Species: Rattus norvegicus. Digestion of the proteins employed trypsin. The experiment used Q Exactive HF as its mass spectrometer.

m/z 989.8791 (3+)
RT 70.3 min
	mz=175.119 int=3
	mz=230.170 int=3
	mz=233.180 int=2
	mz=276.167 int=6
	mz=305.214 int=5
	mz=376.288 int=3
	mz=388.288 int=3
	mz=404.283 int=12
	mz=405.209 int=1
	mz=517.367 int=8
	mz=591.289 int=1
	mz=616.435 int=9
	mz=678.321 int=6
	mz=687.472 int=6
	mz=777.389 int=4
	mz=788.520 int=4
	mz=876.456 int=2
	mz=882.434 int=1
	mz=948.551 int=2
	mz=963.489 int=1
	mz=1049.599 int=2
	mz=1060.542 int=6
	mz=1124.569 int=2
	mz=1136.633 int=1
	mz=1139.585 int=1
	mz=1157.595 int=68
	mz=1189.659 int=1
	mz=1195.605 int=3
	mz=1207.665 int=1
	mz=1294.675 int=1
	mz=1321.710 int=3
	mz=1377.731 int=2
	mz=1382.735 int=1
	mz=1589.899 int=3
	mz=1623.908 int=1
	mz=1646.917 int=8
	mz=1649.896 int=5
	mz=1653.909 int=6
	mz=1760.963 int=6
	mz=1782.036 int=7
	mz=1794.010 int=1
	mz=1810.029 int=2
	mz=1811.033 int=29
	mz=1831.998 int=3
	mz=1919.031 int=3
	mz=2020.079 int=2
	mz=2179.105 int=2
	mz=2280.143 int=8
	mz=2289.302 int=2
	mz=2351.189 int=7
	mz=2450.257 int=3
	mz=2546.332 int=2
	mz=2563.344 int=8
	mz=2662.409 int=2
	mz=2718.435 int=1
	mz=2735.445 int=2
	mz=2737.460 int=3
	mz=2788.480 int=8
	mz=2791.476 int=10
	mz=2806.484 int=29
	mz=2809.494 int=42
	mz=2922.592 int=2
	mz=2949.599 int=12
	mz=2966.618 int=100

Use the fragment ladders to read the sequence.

Neutral mass 2966.615 Da (precursor m/z 989.8791, 3+).

y series from the C-terminal end, starting value H2O + H+ (19.018):
y1 175.119: +156.101 = R
y2 276.167: +101.048 = T
y3 405.209: +129.042 = E
y4 591.289: +186.080 = W
y5 678.321: +87.032 = S
y6 777.389: +99.068 = V
y7 876.456: +99.067 = V
y8 963.489: +87.033 = S
y9 1060.542: +97.053 = P
y10 1157.595: +97.053 = P
y11 1589.899: +432.304 = K(+304.21)
y12 1646.917: +57.018 = G
y13 1760.963: +114.046 = N
y14 1831.998: +71.035 = A
y15 1919.031: +87.033 = S
y16 2020.079: +101.048 = T
From the last y ion up to MH+: 947.54 = a gap (residues unknown)

Reading the b ions from the N-terminus, with a proton (1.007) as the start:
b1 404.283: +403.276 = V with the terminal +304.21
b2 517.367: +113.084 = L/I
b3 616.435: +99.068 = V
b4 687.472: +71.037 = A
b5 788.520: +101.048 = T
b6 948.551: +160.031 = C(+57.02)
b7 1049.599: +101.048 = T
b8 1136.633: +87.034 = S
b9 1207.665: +71.032 = A
b10 1321.710: +114.045 = N
b12 1811.033: +489.323 = maybe G + K(+304.21); order not shown

Spectrum assigned to (tmtpro)-VLVATC(cam)TSANGK(tmtpro)PPSVVSWETR (calc. 2966.614 Da). The mass differences alone cannot distinguish L from I.

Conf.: 99%
Peak labels:
175.12  y1
276.17  y2
305.21  intact tag
376.29  a1
404.28  b1
405.21  y3
517.37  b2
591.29  y4
616.44  b3
678.32  y5
687.47  b4
777.39  y6
788.52  b5
876.46  y7
948.55  b6
963.49  y8
1049.60  b7
1060.54  y9
1136.63  b8
1139.59  y10-H2O
1157.60  y10
1189.66  b9-H2O
1207.67  b9
1321.71  b10
1589.90  y11
1646.92  y12
1760.96  y13
1794.01  b12-NH3
1811.03  b12
1832.00  y14
1919.03  y15
2020.08  y16
2546.33  y21-H2O